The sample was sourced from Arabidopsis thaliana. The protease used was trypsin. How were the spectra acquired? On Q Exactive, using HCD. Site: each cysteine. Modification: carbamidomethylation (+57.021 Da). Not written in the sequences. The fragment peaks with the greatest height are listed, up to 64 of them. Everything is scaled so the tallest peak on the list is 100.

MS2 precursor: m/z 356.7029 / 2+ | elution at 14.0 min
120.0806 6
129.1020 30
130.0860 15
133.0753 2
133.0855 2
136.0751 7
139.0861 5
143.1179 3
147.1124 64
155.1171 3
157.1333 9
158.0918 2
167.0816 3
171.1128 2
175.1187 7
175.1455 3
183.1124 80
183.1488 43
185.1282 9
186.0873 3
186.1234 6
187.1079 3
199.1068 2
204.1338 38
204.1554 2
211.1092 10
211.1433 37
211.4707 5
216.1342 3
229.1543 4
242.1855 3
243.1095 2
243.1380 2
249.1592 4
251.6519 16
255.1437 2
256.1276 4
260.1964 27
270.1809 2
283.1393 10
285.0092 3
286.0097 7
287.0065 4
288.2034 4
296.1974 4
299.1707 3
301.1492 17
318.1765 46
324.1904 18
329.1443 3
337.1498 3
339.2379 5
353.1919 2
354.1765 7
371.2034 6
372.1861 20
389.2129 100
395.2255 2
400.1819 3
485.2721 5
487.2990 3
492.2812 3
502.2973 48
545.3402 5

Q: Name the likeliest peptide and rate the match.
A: [Gln->pyro-Glu]-QVLANGK 99%

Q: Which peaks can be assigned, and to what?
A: y1-H2O = 129.1020 | y1-NH3 = 130.0860 | y1 = 147.1124 | int. LA-CO = 157.1333 | int. AN-CO = 158.0918 | a2 = 183.1124 | int. LA = 185.1282 | int. AN = 186.0873 | y2-H2O = 186.1234 | y2-NH3 = 187.1079 | y2 = 204.1338 | b2 = 211.1092 | int. ANG = 243.1095 | y5-NH3^2 = 243.1380 | y5^2 = 251.6519 | a3 = 296.1974 | int. LAN = 299.1707 | y3-NH3 = 301.1492 | y3 = 318.1765 | b3 = 324.1904 | y4-H2O = 371.2034 | y4-NH3 = 372.1861 | y4 = 389.2129 | b4 = 395.2255 | y5-NH3 = 485.2721 | y5 = 502.2973

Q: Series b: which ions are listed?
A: b2, b3 and b4.

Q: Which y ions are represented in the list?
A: y1, y2, y3, y4 and y5.

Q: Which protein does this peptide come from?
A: Cytochrome f (petA, P56771), residues 94 to 100 (shared; other genes: 1).

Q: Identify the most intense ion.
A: m/z 389.2129 corresponds to y4, i.e. the last 4 residues (ANGK), charge 1+.